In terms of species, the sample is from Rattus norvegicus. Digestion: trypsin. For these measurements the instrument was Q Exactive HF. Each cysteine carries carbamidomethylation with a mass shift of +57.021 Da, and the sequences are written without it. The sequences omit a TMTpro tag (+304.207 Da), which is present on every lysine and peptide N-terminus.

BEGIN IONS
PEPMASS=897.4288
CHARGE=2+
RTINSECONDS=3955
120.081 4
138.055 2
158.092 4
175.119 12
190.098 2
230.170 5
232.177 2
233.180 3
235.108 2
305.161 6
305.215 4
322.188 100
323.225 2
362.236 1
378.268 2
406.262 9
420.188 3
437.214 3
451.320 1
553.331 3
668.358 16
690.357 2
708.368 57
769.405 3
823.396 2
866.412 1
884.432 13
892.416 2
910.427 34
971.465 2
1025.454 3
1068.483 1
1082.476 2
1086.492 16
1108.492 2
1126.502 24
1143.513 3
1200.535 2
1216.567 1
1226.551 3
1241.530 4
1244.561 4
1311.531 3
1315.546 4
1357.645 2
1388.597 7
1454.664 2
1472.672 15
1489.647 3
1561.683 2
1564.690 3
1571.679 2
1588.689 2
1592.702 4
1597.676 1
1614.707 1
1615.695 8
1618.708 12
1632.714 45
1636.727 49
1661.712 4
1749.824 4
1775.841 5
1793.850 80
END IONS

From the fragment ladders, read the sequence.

Taking the precursor at m/z 897.4288 with its charge of 2+, we get a neutral mass of 1792.843 Da.

y series read C-terminus first; origin at water plus a proton (19.018):
y1 175.119: +156.101 = R
y2 322.188: +147.069 = F
y3 437.214: +115.026 = D
y? 708.368: +271.154 = a stretch of undetermined residues
y? 823.396: +115.028 = D
y? 910.427: +87.031 = S
y? 1025.454: +115.027 = a gap consistent with D
y? 1126.502: +101.048 = T
y? 1241.530: +115.028 = D
y? 1388.597: +147.067 = F
From the final y ion to the full peptide (MH+): 405.25 = T with the terminal +304.21

b ladder as read from the N-terminus, with a proton (1.007) as the base:
b1 406.262: +405.255 = T with the terminal +304.21
b2 553.331: +147.069 = F
b3 668.358: +115.027 = D
b4 769.405: +101.047 = T
b5 884.432: +115.027 = a gap consistent with D
b6 971.465: +87.033 = S
b7 1086.492: +115.027 = D
b8 1143.513: +57.021 = G
b9 1244.561: +101.048 = T
b10 1357.645: +113.084 = L/I
b11 1472.672: +115.027 = D
What is left from the last b ion to MH+ less water: 303.17 = perhaps F + R (order unknown)

Together the steps give TFDT{115.027}SDGTLDFR, with each open stretch written as its mass. Mass does not tell L from I, so L stands for either.

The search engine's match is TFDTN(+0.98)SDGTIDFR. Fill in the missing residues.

Gap 115.027 -> N(+0.98) (115.027)
Its calculated mass is 1792.844 Da, and the precursor gives 1792.843.

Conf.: 0.99
Fragment annotation: Imm-F at 120.081; y1-NH3+ at 158.092; y1+ at 175.119; y2-NH3+ at 305.161; whole tag at 305.215; y2+ at 322.188; a1+ at 378.268; b1+ at 406.262; y3-NH3+ at 420.188; y3+ at 437.214; b2+ at 553.331; b3+ at 668.358; y6-H2O+ at 690.357; y6+ at 708.368; b4+ at 769.405; y7+ at 823.396; b5+ at 884.432; y8-H2O+ at 892.416; y8+ at 910.427; b6+ at 971.465; y9+ at 1025.454; b7-H2O+ at 1068.483; b7+ at 1086.492; y10-H2O+ at 1108.492; y10+ at 1126.502; b8+ at 1143.513; a9+ at 1216.567; b9-H2O+ at 1226.551; y11+ at 1241.530; b9+ at 1244.561; b10+ at 1357.645; y12+ at 1388.597; b11-H2O+ at 1454.664; b11+ at 1472.672; precursor+ at 1793.850